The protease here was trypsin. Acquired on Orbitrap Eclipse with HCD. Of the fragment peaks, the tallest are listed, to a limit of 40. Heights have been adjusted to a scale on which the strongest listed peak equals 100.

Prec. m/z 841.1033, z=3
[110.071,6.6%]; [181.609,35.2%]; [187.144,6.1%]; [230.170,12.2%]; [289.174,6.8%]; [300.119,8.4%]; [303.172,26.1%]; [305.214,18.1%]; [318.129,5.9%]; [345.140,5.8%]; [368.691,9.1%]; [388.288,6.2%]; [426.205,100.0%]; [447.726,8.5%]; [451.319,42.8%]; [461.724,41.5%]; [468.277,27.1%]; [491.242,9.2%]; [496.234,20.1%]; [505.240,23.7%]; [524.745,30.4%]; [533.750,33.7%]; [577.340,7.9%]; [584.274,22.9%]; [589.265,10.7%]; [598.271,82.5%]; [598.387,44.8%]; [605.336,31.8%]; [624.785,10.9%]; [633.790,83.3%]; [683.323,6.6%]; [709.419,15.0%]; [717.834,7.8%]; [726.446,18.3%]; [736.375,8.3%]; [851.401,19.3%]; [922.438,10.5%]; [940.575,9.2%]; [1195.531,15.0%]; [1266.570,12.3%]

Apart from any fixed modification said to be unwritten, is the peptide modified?
Yes, this peptide has a TMTpro tag on the N-terminus and a TMTpro tag on K17.

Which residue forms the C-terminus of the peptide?
Residue: lysine (K).

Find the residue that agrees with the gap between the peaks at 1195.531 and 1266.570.
It works out to 71.039, which fits alanine (A) (residue mass 71.037).

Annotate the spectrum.
110.07 immonium H | 300.12 int SET-H2O | 303.17 b2 2+ | 305.21 tag ion | 318.13 int SET | 345.14 int ASGE | 368.69 b3 2+ | 426.21 b4 2+ | 451.32 y1 | 461.72 b5 2+ | 468.28 b1 | 496.23 b6-H2O 2+ | 505.24 b6 2+ | 524.75 b7-H2O 2+ | 533.75 b7 2+ | 577.34 a2 | 589.27 b8-H2O 2+ | 598.27 b8 2+ | 598.39 y2 | 605.34 b2 | 624.79 b9-H2O 2+ | 633.79 b9 2+ | 683.32 b10 2+ | 709.42 y3-NH3 | 717.83 b11-H2O 2+ | 726.45 y3 | 736.38 b3 | 851.40 b4 | 922.44 b5 | 940.58 y5 | 1195.53 b8 | 1266.57 b9

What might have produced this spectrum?
(tmtpro)-YHMDASGEAVSETLQFK(tmtpro) [99%]

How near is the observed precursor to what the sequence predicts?
Computed m/z 841.1011, giving +2.6 ppm error.

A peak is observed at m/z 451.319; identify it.
The peak at m/z 451.319 is y1: the last residue (K), charge 1+.